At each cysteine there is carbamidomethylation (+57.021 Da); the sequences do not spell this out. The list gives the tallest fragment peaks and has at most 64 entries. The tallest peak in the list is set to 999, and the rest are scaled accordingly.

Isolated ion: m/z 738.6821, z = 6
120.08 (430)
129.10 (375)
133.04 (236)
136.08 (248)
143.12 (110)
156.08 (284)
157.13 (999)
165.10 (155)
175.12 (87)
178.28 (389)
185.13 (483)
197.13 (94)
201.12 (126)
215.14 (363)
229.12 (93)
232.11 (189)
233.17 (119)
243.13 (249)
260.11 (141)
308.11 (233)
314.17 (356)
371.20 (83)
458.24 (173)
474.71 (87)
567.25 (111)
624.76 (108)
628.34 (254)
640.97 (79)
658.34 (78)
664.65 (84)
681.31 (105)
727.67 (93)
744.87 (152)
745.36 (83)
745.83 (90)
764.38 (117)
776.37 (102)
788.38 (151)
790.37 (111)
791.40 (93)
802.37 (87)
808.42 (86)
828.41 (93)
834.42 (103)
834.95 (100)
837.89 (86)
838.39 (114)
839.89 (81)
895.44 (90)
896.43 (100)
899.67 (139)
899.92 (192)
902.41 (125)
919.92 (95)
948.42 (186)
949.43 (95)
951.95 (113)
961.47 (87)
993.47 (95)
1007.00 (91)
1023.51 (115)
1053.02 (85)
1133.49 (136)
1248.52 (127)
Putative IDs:
- AIELFCVCTNEDPKDRPSAAHIVEALELDGQCCGLSSKH | 0.90
Modifications: only the fixed ones
Theoretical neutral mass: 4426.0450 Da
Cleavages seen: 17 of 38
Protein match: Lymphokine-activated killer T-cell-originated protein kinase (Pbk, Q9JJ78)
Neutral mass: 4426.049 Da
Order not shown by the fragments: A1-I2, L4-C8, T9-I22, G30-Q31, G34-L35, S37-K38
Peak annotations:
120.08  imm F
133.04  imm C(cam)
156.08  y1
157.13  a2
185.13  b2
201.12  internal LS
215.14  internal IE-CO
229.12  internal VE
232.11  internal CV-CO
243.13  internal IE
260.11  internal CV
308.11  internal FC
314.17  b3
371.20  y3
458.24  y4
474.71  y8++
567.25  y10++
624.76  y11++
628.34  y6
681.31  y12++
745.83  y13++
788.38  y7
802.37  y14++
837.89  y15++
838.39  y15++ 13C
902.41  y16++
948.42  y8
951.95  y17++
993.47  b8
1133.49  y10
1248.52  y11

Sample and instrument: Organism(s): Mus musculus. Sample conditions: material: chromatoid body from testis; genotype: control (Smg6 floxed, Ngn3-Cre negative); extract: DDX4 immunoprecipitation (chromatoid body isolation). The protease here was trypsin. Instrument = LTQ Orbitrap Elite; fragmentation = HCD.